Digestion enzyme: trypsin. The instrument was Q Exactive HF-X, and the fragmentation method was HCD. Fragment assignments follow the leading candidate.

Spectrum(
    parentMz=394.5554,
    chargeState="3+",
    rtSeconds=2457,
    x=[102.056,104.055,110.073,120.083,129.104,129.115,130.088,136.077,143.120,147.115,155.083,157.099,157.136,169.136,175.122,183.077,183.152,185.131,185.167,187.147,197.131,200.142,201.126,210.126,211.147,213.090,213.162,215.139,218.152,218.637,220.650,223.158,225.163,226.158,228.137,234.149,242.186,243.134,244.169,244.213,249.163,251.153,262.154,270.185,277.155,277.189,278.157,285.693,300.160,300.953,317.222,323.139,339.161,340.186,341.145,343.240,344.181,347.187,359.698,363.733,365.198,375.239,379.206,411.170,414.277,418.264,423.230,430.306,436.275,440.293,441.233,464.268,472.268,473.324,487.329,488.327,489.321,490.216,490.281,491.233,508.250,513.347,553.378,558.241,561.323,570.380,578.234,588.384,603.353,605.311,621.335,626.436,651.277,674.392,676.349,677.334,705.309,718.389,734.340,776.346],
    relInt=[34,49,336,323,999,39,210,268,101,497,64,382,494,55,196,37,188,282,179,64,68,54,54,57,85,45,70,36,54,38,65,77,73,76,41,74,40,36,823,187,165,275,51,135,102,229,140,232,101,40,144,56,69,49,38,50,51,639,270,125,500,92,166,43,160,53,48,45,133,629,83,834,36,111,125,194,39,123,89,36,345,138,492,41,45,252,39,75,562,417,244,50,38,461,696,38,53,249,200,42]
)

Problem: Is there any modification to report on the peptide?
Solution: Modifications to report: none.

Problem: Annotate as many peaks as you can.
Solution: 102.06 Imm-E | 104.06 Imm-M | 110.07 Imm-H | 129.10 y1-H2O | 130.09 y1-NH3 | 147.12 y1 | 223.16 a2 | 251.15 b2 | 278.16 y2 | 347.19 b3-H2O | 359.70 y6^2 | 365.20 b3 | 379.21 y3 | 436.28 a4 | 464.27 b4 | 508.25 y4 | 561.32 b5 | 621.34 y5 | 718.39 y6

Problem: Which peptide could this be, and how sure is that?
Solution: HLNVPIETMK
ID confidence: 99%

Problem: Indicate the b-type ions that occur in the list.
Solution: b2, b3, b4 and b5.

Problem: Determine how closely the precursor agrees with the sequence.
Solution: m/z calculated: 394.5498. Resulting error: +14.3 ppm.

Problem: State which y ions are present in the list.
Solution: y1, y2, y3, y4, y5 and y6.

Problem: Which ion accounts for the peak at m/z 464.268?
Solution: The signal at m/z 464.268 corresponds to b4, namely the first 4 residues (HLNV), charge 1+.